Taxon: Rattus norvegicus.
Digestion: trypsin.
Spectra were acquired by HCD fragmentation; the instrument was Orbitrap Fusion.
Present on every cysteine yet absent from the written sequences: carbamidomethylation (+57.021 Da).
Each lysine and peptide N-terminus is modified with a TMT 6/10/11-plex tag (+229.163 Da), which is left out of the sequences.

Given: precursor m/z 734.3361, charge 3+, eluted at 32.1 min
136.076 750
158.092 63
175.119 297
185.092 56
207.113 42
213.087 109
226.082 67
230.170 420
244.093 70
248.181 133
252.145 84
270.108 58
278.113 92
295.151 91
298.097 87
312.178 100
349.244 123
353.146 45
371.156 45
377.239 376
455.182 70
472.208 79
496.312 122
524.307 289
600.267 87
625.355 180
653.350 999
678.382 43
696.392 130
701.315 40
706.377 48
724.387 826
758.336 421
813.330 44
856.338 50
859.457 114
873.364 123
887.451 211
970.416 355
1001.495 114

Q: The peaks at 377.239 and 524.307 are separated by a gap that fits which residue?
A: The difference is 147.068, which corresponds to phenylalanine (F), residue mass 147.068.

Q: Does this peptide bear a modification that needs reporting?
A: No modifications to list.

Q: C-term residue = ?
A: R, arginine.

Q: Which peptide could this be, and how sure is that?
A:
1. FFEAYNETPDGTQCHR (99%)

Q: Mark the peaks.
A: 653.35 is b3; 724.39 is b4; 136.08 is immonium Y; 758.34 is y6; 230.17 is tag ion; 377.24 is b1; 970.42 is y8; 175.12 is y1; 524.31 is b2; 887.45 is b5; 625.36 is a3; 696.39 is a4; 349.24 is a1; 873.36 is y7; 496.31 is a2; 859.46 is a5; 1001.50 is b6; 213.09 is internal PD; 312.18 is y2; 278.11 is internal YN; 295.15 is y2-NH3; 600.27 is y4; 298.10 is internal CH; 472.21 is y3; 455.18 is y3-NH3; 244.09 is internal NE; 226.08 is internal NE-H2O; 158.09 is y1-NH3; 270.11 is internal PDG; 185.09 is internal PD-CO; 856.34 is y7-NH3; 706.38 is b4-H2O; 371.16 is y6-NH3^2+; 701.32 is y5

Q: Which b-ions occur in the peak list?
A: b1, b2, b3, b4, b5 and b6.